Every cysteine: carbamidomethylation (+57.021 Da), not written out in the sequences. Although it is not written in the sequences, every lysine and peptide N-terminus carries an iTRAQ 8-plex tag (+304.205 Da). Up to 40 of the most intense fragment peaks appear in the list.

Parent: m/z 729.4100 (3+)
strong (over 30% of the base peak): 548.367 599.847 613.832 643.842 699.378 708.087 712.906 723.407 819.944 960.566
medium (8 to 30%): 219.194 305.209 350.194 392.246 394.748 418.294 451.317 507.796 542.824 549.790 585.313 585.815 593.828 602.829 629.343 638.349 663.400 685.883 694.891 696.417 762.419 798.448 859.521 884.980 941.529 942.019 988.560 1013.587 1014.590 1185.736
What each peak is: y7 = 699.378 | y7++ = 350.194 | y8 = 798.448 | y12++ = 613.832 | b1 = 418.294 | b5 = 859.521 | b6 = 960.566 | precursor-H2O+++ = 723.407
Hits:
- LIDVNTPM(ox)AIVPPTATGR: 90%
PTMs: oxidation on M8
Formula: C89[13C]7H164N25[15N]O29S
Error: -0.1 ppm
Backbone bonds with an ion: 5 of 17
Observed mass: 2185.208 Da

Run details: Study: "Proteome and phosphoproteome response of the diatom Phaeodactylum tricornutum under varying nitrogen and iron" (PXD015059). The sample analysed here came from Phaeodactylum tricornutum. Sample conditions: material: cells. Digestion enzyme: trypsin. Acquisition instrument: LTQ Orbitrap Velos.